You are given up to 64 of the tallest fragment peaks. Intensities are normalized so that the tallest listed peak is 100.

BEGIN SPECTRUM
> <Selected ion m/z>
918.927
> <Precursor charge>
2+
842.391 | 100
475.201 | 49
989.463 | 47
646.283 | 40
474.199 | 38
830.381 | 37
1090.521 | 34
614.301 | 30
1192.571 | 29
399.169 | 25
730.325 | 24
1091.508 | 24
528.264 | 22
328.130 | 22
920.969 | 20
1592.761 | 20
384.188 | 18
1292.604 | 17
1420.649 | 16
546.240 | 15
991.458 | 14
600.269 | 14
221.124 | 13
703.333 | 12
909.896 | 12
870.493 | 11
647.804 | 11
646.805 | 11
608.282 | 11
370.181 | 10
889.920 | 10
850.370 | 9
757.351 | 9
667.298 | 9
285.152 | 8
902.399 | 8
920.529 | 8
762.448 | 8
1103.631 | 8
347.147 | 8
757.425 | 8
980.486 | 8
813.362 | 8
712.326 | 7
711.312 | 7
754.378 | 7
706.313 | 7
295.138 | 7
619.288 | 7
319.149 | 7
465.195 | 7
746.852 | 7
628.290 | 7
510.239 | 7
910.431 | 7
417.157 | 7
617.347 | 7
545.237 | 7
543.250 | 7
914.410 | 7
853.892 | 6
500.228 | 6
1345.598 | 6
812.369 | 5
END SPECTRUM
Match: [+42.0106]-AMTAGATTTFPMSNHTR [99%]
Modified residues: acetylation on the N-terminus
Elemental formula: C76H121N23O26S2
Calculated mass: 1835.8295 Da
Matched intensity: 46%
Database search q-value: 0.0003
Protein's organism: Mus musculus
Order taken from the database: A1-M2, T3-A4, P11-M12, S13-R17
Matched peaks: {"328.13": "b3-H2O", "399.17": "b4-H2O", "474.20": "b5", "510.24": "y4-NH3", "545.24": "b6", "614.30": "y5", "646.28": "b7", "646.81": "y11++", "830.38": "b9-H2O", "842.39": "y7", "853.89": "y16-NH3++", "989.46": "y8", "1090.52": "y9", "1292.60": "y11", "1420.65": "y13", "1592.76": "y15"}

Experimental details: Taxonomy: Mus musculus. Experimental condition: material: sperm from caudal epididymis; time: 8 weeks old; multiplexed genotypes: Tmem232 knockout and wild type. Proteins were proteolysed with trypsin. MS instrument: timsTOF Pro. Charge deconvolution was applied to those fragments whose charge was readable.